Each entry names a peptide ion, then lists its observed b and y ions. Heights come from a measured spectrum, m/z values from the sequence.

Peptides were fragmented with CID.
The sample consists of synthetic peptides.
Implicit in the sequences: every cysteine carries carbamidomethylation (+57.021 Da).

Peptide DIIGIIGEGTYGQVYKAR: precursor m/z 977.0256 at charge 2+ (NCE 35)
342.202 31 b3
374.251 64 y3
399.224 266 b4
512.308 206 b5
537.314 178 y4
543.291 13 y9²⁺
571.801 42 y10²⁺
625.392 59 b6
636.323 131 y11²⁺
636.383 131 y5
664.833 86 y12²⁺
682.413 44 b7
721.375 327 y13²⁺
764.441 62 y6
777.917 97 y14²⁺
806.428 439 y15²⁺
811.456 80 b8
821.463 361 y7
854.451 53 b16²⁺
862.970 468 y16²⁺
868.477 35 b9
889.970 8 b17²⁺
919.512 341 y17²⁺
984.526 194 y8
1085.574 154 y9
1132.589 14 b11
1142.595 612 y10
1189.610 13 b12
1271.638 203 y11
1317.668 11 b13
1328.659 999 y12
1416.737 36 b14
1441.743 470 y13
1554.828 27 y14
1579.800 23 b15
1611.849 78 y15
1707.895 7 b16
1724.933 7 y16
1778.932 39 b17

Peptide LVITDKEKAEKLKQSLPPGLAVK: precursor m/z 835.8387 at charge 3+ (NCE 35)
244.166 9 y5²⁺
246.181 11 y2
292.692 2 y6²⁺
317.218 15 y3
326.244 20 b3
335.710 3 b6²⁺
341.218 8 y7²⁺
427.292 17 b4
430.302 16 y4
441.276 8 y9²⁺
464.279 4 b8²⁺
487.324 24 y5
505.306 9 y10²⁺
542.318 37 b5
564.319 12 b10²⁺
569.353 57 y11²⁺
584.377 57 y6
628.366 46 b11²⁺
670.413 42 b6
681.429 841 y7
684.909 220 b12²⁺
689.943 212 y13²⁺
748.956 344 b13²⁺
754.464 250 y14²⁺
794.513 230 y8
799.456 140 b7
812.985 248 b14²⁺
854.030 103 y16²⁺
856.501 128 b15²⁺
881.545 273 y9
913.043 999 b16²⁺
918.551 123 y17²⁺
927.551 39 b8
961.570 60 b17²⁺
982.599 150 y18²⁺
998.588 58 b9
1009.604 273 y10
1038.607 29 b19²⁺
1040.112 115 y19²⁺
1090.636 151 y20²⁺
1095.149 55 b20²⁺
1127.631 85 b10
1130.667 217 b21²⁺
1137.699 104 y11
1147.178 235 y21²⁺
1180.202 277 b22²⁺
1196.712 15 y22²⁺
1250.783 42 y12
1255.726 43 b11
1368.810 47 b12
1378.878 16 y13
1496.905 10 b13
1507.921 4 y14
1578.958 5 y15
1711.995 4 b15
1825.079 11 b16

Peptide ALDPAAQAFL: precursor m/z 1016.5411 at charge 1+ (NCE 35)
300.155 6 b3
350.207 9 y3
397.208 3 b4
468.245 13 b5
478.266 50 y4
539.282 65 b6
549.303 30 y5
620.340 5 y6
667.341 365 b7
717.393 433 y7
738.378 803 b8
832.420 115 y8
885.446 999 b9
945.504 2 y9

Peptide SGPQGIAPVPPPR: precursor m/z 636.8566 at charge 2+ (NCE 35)
242.114 4 b3
272.172 16 y2
367.221 2 y7²⁺
369.224 39 y3
370.172 43 b4
427.194 25 b5
452.274 2 y9²⁺
466.277 999 y4
516.303 5 y10²⁺
540.278 276 b6
564.830 338 y11²⁺
593.341 213 y12²⁺
611.315 361 b7
662.398 718 y6
708.367 16 b8
733.436 680 y7
807.436 826 b9
846.520 82 y8
903.541 150 y9
904.489 93 b10
1001.541 11 b11
1031.600 14 y10
1098.594 6 b12
1128.652 1 y11

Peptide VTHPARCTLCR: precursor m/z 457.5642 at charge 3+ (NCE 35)
168.078 1 y2²⁺
175.119 2 y1
201.123 21 b2
218.121 1 b4²⁺
275.144 1 y4²⁺
331.690 4 b6²⁺
335.150 3 y2
338.182 69 b3
355.160 1 y5²⁺
411.706 3 b7²⁺
433.210 5 y6²⁺
435.235 2 b4
448.234 7 y3
462.229 1 b8²⁺
468.729 14 y7²⁺
506.272 1 b5
517.255 999 y8²⁺
549.281 2 y4
585.785 406 y9²⁺
598.787 4 b10²⁺
636.308 62 y10²⁺
709.312 4 y5
865.413 1 y6
923.452 1 b8
1036.536 1 b9

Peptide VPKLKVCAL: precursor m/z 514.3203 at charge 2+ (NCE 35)
197.128 35 b2
203.139 11 y2
325.223 31 b3
333.239 4 b6²⁺
363.170 54 y3
413.254 36 b7²⁺
416.260 492 y7²⁺
438.307 39 b4
448.773 210 b8²⁺
462.238 27 y4
464.786 999 y8²⁺
566.402 29 b5
590.333 59 y5
665.471 30 b6
703.417 155 y6
825.502 21 b7
831.512 145 y7
896.539 9 b8
928.565 29 y8

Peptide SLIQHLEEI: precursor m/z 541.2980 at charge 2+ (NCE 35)
201.123 115 b2
261.145 176 y2
290.166 1 b5²⁺
314.207 62 b3
390.187 37 y3
411.229 64 b7²⁺
441.240 145 y7²⁺
442.266 34 b4
475.751 700 b8²⁺
497.782 27 y8²⁺
503.271 35 y4
579.325 59 b5
640.330 79 y5
692.409 152 b6
768.389 119 y6
821.452 999 b7
881.473 301 y7
950.494 691 b8
994.557 2 y8

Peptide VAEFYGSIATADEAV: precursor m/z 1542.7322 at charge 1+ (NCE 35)
605.278 32 y6
610.287 28 b5
667.309 29 b6
676.315 71 y7
754.341 60 b7
789.399 72 y8
867.425 350 b8
876.431 58 y9
933.452 91 y10
938.462 274 b9
1039.510 140 b10
1096.516 121 y11
1110.547 301 b11
1225.573 528 b12
1243.584 111 y12
1354.616 748 b13
1372.627 69 y13
1425.653 999 b14
1443.664 12 y14

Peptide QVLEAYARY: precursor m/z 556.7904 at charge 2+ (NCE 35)
182.081 133 y1
228.134 211 b2
286.645 16 y4²⁺
322.164 5 y5²⁺
338.182 270 y2
341.218 141 b3
386.685 33 y6²⁺
409.219 762 y3
443.227 286 y7²⁺
466.253 556 b8²⁺
470.261 112 b4
492.761 20 y8²⁺
541.298 120 b5
572.283 947 y4
643.320 999 y5
704.361 83 b6
772.362 490 y6
775.398 37 b7
885.446 679 y7
931.500 67 b8
984.515 15 y8

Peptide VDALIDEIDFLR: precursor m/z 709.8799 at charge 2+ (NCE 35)
215.103 58 b2
286.140 115 b3
288.203 50 y2
399.224 207 b4
435.271 132 y3
454.230 1 y7²⁺
510.772 18 y8²⁺
512.308 232 b5
550.298 294 y4
567.314 14 y9²⁺
602.832 75 y10²⁺
627.335 110 b6
660.346 22 y11²⁺
663.382 147 y5
756.377 121 b7
792.425 151 y6
869.461 162 b8
907.452 999 y7
984.488 90 b9
1020.536 608 y8
1131.557 67 b10
1133.620 80 y9
1204.657 72 y10
1244.641 86 b11
1319.684 17 y11

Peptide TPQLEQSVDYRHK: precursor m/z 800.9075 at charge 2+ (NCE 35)
284.172 65 y2
327.166 44 b3
409.219 19 y6²⁺
440.250 211 b4
440.273 211 y3
516.765 31 y8²⁺
569.293 131 b5
581.286 35 y9²⁺
603.336 999 y4
637.828 174 y10²⁺
659.325 108 b11²⁺
697.352 176 b6
701.857 215 y11²⁺
718.363 348 y5
727.855 577 b12²⁺
750.384 226 y12²⁺
784.384 252 b7
817.432 82 y6
883.452 75 b8
904.464 344 y7
998.479 650 b9
1032.522 302 y8
1161.542 267 b10
1161.565 267 y9
1274.649 188 y10
1317.643 200 b11
1402.707 40 y11
1454.702 111 b12

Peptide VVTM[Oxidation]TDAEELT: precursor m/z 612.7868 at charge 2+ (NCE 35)
199.144 39 b2
233.150 66 y2
300.192 13 b3
362.192 68 y3
447.227 42 b4
491.235 60 y4
548.275 66 b5
562.272 108 y5
663.302 56 b6
677.299 34 y6
734.339 86 b7
778.346 44 y7
863.382 164 b8
925.382 28 y8
992.424 999 b9
1026.430 13 y9
1105.508 255 b10
1125.498 1 y10

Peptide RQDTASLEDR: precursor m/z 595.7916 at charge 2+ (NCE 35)
175.119 294 y1
285.167 97 b2
290.146 472 y2
310.156 4 y5²⁺
330.159 21 b6²⁺
400.194 765 b3
419.188 35 y3
451.222 30 b8²⁺
453.712 15 y8²⁺
501.242 71 b4
508.736 112 b9²⁺
517.741 50 y9²⁺
532.273 92 y4
572.279 213 b5
619.305 69 y5
659.311 82 b6
690.342 63 y6
772.395 238 b7
791.389 938 y7
901.437 821 b8
906.416 177 y8
1016.464 999 b9
1034.475 241 y9